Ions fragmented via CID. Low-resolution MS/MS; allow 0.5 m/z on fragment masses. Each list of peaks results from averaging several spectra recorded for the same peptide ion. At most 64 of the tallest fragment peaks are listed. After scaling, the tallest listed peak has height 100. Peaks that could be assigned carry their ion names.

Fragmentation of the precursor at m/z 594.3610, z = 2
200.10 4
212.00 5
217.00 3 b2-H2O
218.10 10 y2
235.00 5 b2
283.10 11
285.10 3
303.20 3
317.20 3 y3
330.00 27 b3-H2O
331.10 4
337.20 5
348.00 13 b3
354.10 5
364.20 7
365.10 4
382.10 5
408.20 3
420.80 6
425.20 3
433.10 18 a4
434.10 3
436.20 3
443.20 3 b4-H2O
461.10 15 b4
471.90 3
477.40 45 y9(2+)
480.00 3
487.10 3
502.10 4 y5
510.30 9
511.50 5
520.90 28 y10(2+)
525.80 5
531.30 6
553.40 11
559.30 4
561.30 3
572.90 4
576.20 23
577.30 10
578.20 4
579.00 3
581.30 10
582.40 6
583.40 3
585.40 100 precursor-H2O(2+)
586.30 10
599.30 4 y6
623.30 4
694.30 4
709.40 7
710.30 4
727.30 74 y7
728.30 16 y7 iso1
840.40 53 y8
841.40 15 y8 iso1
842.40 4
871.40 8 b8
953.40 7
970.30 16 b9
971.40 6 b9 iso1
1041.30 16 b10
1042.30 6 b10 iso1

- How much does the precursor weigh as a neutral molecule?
  1186.707 Da. Working: subtract the proton mass 1.00728 from the m/z, then multiply by 2.

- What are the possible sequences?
  - FSIIKPNAVAK [confident]

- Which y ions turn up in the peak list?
  y2, y3, y5, y6, y7, y8, y9 and y10.

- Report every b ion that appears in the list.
  b2, b3, b4, b8, b9 and b10.

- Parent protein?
  Nucleoside diphosphate kinase (ndk, P0A763), residues 7 to 17.